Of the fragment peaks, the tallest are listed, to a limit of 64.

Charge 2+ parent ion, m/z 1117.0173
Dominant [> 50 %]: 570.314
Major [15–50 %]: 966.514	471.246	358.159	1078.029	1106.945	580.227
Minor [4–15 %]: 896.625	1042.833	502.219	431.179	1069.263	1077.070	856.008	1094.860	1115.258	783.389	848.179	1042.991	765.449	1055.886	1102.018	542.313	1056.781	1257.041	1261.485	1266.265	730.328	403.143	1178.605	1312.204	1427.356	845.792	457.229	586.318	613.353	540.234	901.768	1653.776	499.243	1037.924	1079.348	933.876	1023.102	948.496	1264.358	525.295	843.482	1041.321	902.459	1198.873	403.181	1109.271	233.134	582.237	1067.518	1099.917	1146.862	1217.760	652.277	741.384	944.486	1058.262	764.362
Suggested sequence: VIEEVPGELMQEDLATDDVM (very likely)
Mass error: +1.0 ppm
Precursor neutral mass: 2232.020 Da
Matched peaks: 570.314 [b5], 966.514 [b9], 471.246 [b4], 358.159 [internal EEV], 580.227 [y5], 431.179 [internal TDDV], 403.143 [internal ATDD], 1653.776 [b15], 948.496 [b9-H2O], 764.362 [y7]

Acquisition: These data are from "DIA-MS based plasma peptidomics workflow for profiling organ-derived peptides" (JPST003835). Species sampled: Mus musculus. Sample conditions: material: plasma; extract: endogenous peptide extract. The analysis was done without digesting the sample with a protease. The experiment used timsTOF HT as its mass spectrometer.